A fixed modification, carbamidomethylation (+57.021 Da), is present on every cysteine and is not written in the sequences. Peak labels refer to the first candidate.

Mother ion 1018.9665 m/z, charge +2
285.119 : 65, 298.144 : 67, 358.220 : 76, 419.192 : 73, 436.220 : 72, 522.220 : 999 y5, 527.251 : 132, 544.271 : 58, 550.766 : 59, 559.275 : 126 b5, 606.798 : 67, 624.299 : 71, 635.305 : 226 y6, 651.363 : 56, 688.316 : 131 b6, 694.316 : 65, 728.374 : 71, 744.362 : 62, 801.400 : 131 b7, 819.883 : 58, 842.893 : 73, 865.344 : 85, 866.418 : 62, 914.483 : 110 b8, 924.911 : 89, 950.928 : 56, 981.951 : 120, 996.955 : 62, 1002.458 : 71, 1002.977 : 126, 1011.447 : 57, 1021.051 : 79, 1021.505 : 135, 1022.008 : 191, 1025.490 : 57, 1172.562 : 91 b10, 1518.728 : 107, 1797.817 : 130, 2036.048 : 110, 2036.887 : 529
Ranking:
1. EVSKDELLEEDDLPEGYG (confidence 90%)
Modifications: none; Elemental formula: C87H133N19O37; Theoretical neutral mass: 2035.9110 Da; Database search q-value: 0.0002; Source protein: Trigger factor (tig, B8GX17); Precursor neutral mass: 2035.918 Da; Peptide ends: one end was not made by the enzyme

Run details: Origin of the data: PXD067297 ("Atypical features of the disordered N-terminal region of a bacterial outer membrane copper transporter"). The sample was obtained from Caulobacter vibrioides NA1000. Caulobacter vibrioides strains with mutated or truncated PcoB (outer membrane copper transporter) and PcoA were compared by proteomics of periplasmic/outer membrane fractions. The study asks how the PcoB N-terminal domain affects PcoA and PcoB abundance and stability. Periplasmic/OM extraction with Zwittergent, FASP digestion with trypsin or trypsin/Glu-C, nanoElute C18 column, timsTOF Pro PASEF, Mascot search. Sample conditions: strain: NA1000; medium: PYE. The sample was digested using trypsin. The data come from timsTOF Pro.